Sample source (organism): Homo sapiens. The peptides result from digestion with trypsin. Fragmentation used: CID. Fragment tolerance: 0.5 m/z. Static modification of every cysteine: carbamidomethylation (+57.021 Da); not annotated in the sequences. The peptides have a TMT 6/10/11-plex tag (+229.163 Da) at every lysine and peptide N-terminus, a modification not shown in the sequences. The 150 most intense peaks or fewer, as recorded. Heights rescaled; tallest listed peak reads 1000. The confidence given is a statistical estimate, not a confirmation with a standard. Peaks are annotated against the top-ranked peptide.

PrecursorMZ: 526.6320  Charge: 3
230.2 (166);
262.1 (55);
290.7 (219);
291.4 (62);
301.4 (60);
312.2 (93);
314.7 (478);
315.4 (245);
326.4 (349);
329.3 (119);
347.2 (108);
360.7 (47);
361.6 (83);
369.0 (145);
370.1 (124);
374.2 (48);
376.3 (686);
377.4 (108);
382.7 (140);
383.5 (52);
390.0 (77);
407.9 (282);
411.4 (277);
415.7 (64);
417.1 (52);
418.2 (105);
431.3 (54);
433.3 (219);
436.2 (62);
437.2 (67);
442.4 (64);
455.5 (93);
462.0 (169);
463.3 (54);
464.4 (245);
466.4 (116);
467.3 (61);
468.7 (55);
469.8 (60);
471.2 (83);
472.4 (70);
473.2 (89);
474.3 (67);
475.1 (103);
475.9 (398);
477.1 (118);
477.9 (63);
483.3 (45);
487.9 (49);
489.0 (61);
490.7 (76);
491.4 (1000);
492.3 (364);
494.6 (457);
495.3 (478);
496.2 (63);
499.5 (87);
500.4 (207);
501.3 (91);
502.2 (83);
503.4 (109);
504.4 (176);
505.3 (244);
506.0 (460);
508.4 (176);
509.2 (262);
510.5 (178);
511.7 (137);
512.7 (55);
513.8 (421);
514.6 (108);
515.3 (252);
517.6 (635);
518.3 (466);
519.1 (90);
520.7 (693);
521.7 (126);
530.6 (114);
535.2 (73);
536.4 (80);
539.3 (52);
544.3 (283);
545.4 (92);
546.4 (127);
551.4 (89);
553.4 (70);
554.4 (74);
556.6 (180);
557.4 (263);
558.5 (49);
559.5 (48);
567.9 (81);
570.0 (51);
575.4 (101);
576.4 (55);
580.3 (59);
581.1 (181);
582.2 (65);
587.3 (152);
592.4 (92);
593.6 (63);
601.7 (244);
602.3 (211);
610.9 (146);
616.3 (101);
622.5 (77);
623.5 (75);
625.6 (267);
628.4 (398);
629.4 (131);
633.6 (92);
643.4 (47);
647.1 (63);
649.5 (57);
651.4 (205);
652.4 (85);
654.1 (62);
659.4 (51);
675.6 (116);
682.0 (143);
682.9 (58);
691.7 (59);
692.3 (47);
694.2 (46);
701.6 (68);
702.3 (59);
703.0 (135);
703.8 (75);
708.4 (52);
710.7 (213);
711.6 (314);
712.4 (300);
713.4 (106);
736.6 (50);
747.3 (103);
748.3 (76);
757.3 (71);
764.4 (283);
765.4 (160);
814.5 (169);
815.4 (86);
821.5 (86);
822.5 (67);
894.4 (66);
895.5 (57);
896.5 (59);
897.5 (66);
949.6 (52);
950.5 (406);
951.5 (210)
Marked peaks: 314.7 = y3^2, 326.4 = b5^2, 329.3 = b1, 376.3 = y1, 377.4 = y1+i, 382.7 = b6^2, 407.9 = y5^2, 464.4 = y6^2, 466.4 = b2, 475.9 = b8^2, 491.4 = y2, 492.3 = y2+i, 495.3 = a3, 505.3 = b3-18, 520.7 = precursor-18^3, 544.3 = b9^2, 580.3 = b4, 625.6 = y10^2, 628.4 = y3, 629.4 = y3+i, 651.4 = b5, 652.4 = b5+i, 764.4 = b6, 765.4 = b6+i, 814.5 = y5, 815.4 = y5+i, 821.5 = b7, 950.5 = b8, 951.5 = b8+i
Sequence: VHGGALGEHDK
Est. probability: 0.99
Modified residues: only the fixed ones
Molecular formula: C63[13C]8H114N18[15N]2O20
Calculated mass: 1576.8727 Da
Cleavages seen: 9 of 10
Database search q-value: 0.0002
Protein's organism: Homo sapiens